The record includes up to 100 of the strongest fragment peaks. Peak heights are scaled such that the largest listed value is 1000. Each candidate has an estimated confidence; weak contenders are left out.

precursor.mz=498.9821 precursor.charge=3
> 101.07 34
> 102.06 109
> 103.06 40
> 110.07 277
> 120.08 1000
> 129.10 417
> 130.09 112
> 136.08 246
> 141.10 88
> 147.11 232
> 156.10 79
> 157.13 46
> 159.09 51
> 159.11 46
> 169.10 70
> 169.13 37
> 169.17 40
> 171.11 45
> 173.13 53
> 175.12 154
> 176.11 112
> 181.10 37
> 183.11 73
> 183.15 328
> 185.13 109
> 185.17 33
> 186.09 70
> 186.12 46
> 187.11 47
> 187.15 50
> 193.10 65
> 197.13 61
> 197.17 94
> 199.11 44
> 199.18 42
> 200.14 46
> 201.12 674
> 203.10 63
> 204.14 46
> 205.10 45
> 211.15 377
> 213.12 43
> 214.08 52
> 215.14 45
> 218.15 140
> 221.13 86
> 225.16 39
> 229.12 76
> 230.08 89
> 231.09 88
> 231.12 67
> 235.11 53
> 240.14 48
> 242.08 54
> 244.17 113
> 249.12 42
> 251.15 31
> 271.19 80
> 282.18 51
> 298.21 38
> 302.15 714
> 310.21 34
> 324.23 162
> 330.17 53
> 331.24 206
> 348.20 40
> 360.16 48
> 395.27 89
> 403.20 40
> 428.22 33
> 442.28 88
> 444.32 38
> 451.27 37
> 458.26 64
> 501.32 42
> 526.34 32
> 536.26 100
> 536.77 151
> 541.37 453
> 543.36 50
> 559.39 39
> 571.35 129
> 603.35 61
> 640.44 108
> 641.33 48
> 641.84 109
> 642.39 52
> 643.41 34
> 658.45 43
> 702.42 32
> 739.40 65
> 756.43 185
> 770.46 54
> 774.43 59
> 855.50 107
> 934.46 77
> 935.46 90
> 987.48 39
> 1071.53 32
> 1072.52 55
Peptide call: KLSEIANVVPIIAK
Estimated confidence: confident, 99%
Molecular formula: C69H123N17O19 | Calculated mass: 1493.9181 Da | Explained intensity: 34% | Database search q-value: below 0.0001 | Protein match: Cell division control protein 10 (CDC10, P39827) | Protein positions: 171-184
Labelled peaks: 102.06 is immonium E, 129.10 is y(1)-H2O, 130.09 is y(1)-NH3, 147.11 is y(1), 200.14 is y(2)-H2O, 201.12 is y(2)-NH3, 218.15 is y(2), 225.16 is b(2)-NH3, 271.19 is y(5) 2+, 298.21 is internal-IIA, 310.21 is internal-VPI, 324.23 is internal-PII, 330.17 is internal-LSE, 331.24 is y(3), 395.27 is internal-PIIA, 444.32 is y(4), 458.26 is b(4), 541.37 is y(5), 571.35 is b(5), 640.44 is y(6), 642.39 is b(6), 739.40 is b(7)-NH3, 756.43 is b(7), 855.50 is b(8)

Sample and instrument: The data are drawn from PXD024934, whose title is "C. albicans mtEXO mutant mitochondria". Origin (species): Candida albicans. Conditions of this sample: material: isolated mitochondria; extract: FASP trypsin digest. The digestion used trypsin. Instrument: LTQ Orbitrap Elite (fragmentation by HCD).